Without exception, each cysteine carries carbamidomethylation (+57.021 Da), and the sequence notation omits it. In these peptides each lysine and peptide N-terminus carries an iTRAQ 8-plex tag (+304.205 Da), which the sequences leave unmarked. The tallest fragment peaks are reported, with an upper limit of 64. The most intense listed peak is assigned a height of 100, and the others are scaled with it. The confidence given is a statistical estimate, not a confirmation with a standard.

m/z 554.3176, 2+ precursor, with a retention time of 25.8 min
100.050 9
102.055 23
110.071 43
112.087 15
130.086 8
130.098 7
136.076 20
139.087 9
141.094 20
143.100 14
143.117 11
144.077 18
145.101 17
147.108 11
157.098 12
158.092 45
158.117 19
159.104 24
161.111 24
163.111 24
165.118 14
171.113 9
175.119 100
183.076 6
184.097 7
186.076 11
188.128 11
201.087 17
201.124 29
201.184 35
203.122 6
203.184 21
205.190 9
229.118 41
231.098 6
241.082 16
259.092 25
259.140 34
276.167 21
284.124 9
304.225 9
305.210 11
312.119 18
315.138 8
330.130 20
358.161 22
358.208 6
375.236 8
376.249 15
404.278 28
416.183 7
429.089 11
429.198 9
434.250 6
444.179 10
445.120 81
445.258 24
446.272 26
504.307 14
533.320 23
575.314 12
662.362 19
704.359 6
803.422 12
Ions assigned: 175.119 (y1); 276.167 (y2); 375.236 (y3); 446.272 (y4); 575.314 (y5); 704.359 (y6); 404.278 (b1); 533.320 (b2); 662.362 (b3); 158.092 (y1-17); 259.140 (y2-17); 358.208 (y3-17); 312.119 (int(EEA-18)); 330.130 (int(EEA)); 429.198 (int(EEAV)); 102.055 (immonium E); 112.087 (immonium R-17); 305.210 (cleaved tag)
ID: VEEAVTR - 99%
PTMs: only the fixed ones | Elemental formula: C40[13C]7H82N13[15N]O16 | Mass error: -2.9 ppm | Precursor neutral mass: 1106.621 Da | Order not shown by the fragments: none

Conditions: The material is from Rattus rattus. The sample: material: INS-1E insulinoma cells; strain: INS-1E. Cleaved with trypsin. Peptides were fragmented with HCD and the spectra were recorded on LTQ Orbitrap Velos.